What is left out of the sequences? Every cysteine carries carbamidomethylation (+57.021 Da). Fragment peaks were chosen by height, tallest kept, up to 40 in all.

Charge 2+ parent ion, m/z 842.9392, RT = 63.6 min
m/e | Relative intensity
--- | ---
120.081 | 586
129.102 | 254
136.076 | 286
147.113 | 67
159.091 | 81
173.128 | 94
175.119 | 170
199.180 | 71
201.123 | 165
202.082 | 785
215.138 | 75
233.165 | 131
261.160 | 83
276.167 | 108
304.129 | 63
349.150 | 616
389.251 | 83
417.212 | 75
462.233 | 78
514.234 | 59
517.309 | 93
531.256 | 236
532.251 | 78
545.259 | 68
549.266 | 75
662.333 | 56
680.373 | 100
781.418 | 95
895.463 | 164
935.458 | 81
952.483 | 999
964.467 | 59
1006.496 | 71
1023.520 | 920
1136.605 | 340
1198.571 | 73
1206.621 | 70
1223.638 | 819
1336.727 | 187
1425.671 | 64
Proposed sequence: SNFLSLAGNTYQLTR
How sure: 99%
Theoretical neutral mass: 1683.8580 Da
Precursor error: +3.4 ppm
Bond coverage: 13 of 14
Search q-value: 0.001
Species: Homo sapiens
Observed mass: 1683.864 Da
Cleavage: one end was not made by the enzyme
Ion assignments: 120.081 (immonium F), 136.076 (immonium Y), 173.128 (int. LS-CO), 175.119 (y1), 201.123 (int. LS), 202.082 (b2), 215.138 (int. LT), 233.165 (int. FL-CO), 261.160 (int. FL), 276.167 (y2), 349.150 (b3), 389.251 (y3), 462.233 (b4), 517.309 (y4), 531.256 (b5-H2O), 549.266 (b5), 680.373 (y5), 781.418 (y6), 895.463 (y7), 935.458 (y8-NH3), 952.483 (y8), 1006.496 (y9-NH3), 1023.520 (y9), 1136.605 (y10), 1206.621 (y11-NH3), 1223.638 (y11), 1336.727 (y12)

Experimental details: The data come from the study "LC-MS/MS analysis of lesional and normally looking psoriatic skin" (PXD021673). organism=Homo sapiens. Conditions of this sample: material: healthy skin; clinical group: healthy volunteer. The digestion used trypsin. Mass spectrometer: Q Exactive. Fragmentation method: HCD.